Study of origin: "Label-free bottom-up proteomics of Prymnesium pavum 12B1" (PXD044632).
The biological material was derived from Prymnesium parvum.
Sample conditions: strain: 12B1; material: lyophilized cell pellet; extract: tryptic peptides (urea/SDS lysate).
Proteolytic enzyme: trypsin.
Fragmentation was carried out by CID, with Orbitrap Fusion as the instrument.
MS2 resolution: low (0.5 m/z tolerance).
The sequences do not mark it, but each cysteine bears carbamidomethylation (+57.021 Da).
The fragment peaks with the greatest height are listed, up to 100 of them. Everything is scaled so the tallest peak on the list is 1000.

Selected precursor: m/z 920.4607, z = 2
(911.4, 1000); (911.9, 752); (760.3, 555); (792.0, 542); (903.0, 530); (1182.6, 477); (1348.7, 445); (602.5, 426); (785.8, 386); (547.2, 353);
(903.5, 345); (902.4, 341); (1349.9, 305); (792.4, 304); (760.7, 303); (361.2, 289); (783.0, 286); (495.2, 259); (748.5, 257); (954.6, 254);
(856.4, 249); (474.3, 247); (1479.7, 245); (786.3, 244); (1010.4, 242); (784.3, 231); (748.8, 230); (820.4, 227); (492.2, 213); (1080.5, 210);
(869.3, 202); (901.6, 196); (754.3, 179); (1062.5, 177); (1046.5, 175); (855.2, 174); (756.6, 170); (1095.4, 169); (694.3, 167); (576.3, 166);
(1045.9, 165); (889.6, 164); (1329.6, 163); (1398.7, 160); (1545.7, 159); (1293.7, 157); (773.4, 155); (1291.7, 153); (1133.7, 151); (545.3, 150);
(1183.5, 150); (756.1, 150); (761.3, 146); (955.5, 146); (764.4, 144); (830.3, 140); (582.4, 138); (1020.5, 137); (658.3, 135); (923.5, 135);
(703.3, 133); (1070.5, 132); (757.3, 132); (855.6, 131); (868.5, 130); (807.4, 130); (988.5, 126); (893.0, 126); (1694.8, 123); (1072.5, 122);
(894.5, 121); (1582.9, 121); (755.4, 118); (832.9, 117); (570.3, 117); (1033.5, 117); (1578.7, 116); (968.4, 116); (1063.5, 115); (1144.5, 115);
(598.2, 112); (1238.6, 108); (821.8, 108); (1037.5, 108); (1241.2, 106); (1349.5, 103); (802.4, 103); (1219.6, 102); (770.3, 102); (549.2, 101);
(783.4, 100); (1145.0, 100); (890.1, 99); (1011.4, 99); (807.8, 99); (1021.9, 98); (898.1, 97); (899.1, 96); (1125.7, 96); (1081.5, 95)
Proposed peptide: (fo)-QTPHGGTLVNLFGEVDK (80%) / QT(fo)PHGGTLVNLFGEVDK (10%) / something unlisted (10%)
Protein: sulfate adenylyltransferase (AB1Y20_018687, A0AB34JS56)
Species: Prymnesium parvum
Measured neutral mass: 1838.907 Da
Fragment assignments (top candidate): y3 = 361.2 | b4-H2O = 474.3 | b4 = 492.2 | y5 = 547.2 | b5 = 549.2 | y6 = 694.3 | y15²⁺ = 792.0 | b8-H2O = 802.4 | y7 = 807.4 | b8 = 820.4 | b9-NH3 = 902.4 | parent-H2O²⁺ = 911.4 | y9 = 1020.5 | b10 = 1033.5 | y10 = 1133.7 | y12 = 1291.7 | b12 = 1293.7 | y13 = 1348.7 | b14 = 1479.7 | b15 = 1578.7 | y15 = 1582.9